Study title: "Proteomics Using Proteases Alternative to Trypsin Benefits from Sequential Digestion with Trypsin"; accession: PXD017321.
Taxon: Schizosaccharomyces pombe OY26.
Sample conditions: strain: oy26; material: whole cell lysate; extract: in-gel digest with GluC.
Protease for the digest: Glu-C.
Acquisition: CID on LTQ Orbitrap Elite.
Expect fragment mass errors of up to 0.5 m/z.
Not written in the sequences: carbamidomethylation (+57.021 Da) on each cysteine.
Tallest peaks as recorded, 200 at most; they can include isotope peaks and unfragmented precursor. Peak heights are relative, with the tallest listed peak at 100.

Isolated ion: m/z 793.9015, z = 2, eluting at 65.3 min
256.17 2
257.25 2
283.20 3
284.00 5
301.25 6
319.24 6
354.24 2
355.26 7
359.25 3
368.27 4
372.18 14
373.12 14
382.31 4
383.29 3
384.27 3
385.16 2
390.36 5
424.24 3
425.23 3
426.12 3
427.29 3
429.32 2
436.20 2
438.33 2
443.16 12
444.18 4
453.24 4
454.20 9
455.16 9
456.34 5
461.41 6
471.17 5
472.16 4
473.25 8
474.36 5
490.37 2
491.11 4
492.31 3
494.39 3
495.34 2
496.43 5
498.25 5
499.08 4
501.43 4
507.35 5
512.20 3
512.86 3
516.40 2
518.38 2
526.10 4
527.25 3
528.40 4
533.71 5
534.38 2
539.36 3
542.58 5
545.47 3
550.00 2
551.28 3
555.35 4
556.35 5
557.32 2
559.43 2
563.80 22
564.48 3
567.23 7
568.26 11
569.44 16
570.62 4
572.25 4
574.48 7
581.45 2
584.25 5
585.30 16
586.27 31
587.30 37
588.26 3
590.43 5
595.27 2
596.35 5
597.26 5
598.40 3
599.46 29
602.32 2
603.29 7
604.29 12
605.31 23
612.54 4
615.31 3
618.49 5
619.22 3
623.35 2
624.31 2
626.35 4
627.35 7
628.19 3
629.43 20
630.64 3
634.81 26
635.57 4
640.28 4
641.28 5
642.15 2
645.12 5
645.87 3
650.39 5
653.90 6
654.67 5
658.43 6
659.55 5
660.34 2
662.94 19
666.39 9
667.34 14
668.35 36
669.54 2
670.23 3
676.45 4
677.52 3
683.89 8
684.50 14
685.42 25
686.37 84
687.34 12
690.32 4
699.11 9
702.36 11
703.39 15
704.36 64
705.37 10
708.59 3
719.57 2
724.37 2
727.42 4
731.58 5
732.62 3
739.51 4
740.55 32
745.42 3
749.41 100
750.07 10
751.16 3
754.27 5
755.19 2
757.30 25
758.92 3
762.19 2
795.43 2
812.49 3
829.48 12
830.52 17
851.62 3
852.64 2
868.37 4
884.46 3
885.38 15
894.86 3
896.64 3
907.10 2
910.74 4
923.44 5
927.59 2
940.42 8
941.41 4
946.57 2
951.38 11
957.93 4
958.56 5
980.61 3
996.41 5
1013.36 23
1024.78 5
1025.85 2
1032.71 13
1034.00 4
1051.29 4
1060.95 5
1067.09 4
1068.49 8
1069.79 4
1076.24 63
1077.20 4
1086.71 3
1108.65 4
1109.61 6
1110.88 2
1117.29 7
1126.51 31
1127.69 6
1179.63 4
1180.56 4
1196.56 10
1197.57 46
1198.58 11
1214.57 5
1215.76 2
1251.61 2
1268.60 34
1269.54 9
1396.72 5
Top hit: MIQQQQQQLAAQTA
Estimated confidence: 0.99
Modified residues: none
Molecular formula: C65H111N21O23S
Calculated mass: 1585.7882 Da
Intensity explained: 19%
Backbone bonds with an ion: 8 of 13
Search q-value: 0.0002
Protein: Probable mitochondrial import receptor subunit tom40 (tom40, O13656)
Neutral mass: 1585.788 Da
Annotation: y4-H2O at 372.18, y5-H2O at 443.16, a4 at 473.25, y7 at 702.36, b6 at 757.30, y8 at 830.52, b7-NH3 at 868.37, b7 at 885.38, y9-H2O at 940.42, b8-NH3 at 996.41, b8 at 1013.36, y10-H2O at 1068.49, b9 at 1126.51, b9 isotope at 1127.69, b10-NH3 at 1180.56, y11-H2O at 1196.56, b10 at 1197.57, b10 isotope at 1198.58, y11 at 1214.57, y11 isotope at 1215.76, b11-NH3 at 1251.61, b11 at 1268.60, b11 isotope at 1269.54, b12 at 1396.72